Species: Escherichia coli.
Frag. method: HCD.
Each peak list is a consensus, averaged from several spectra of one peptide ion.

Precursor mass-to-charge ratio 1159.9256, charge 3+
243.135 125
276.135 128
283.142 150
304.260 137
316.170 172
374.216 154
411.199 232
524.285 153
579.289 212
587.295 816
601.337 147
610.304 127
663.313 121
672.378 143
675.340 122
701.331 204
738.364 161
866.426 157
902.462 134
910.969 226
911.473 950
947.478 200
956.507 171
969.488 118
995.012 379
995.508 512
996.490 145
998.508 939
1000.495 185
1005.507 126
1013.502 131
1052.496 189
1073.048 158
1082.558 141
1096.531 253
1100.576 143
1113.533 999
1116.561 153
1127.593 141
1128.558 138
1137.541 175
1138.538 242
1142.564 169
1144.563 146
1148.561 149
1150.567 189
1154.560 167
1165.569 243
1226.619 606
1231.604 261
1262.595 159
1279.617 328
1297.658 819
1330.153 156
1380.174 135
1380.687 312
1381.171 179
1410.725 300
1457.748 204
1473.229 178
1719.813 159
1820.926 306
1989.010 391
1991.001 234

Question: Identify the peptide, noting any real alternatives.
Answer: {"AMIFFQQEGLNPLPAPANQLAIDSPLNPWER": "99%"}

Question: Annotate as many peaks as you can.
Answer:
m/z 587.295: y4
m/z 701.331: y5
m/z 911.473: y7
m/z 998.508: y8
m/z 1113.533: y9
m/z 1226.619: y10
m/z 1297.658: y11
m/z 1410.725: y12
m/z 1820.926: y16
m/z 910.969: y16²⁺
m/z 1989.010: y18
m/z 995.012: y18²⁺
m/z 316.170: b3
m/z 610.304: b5
m/z 738.364: b6
m/z 866.426: b7
m/z 1052.496: b9
m/z 1165.569: b10
m/z 1279.617: b11
m/z 902.462: y16-NH3²⁺
m/z 1148.561: b10-NH3
m/z 1262.595: b11-NH3
m/z 276.135: internal FQ
m/z 283.142: internal PAN
m/z 411.199: internal PANQ
m/z 524.285: internal PANQL
m/z 579.289: internal PAPANQ
m/z 995.508: y18²⁺ M+1

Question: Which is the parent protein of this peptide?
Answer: Envelope biogenesis factor ElyC (elyC, P0AB01), residues 193 to 223.

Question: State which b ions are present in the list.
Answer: b3, b5, b6, b7, b9, b10 and b11.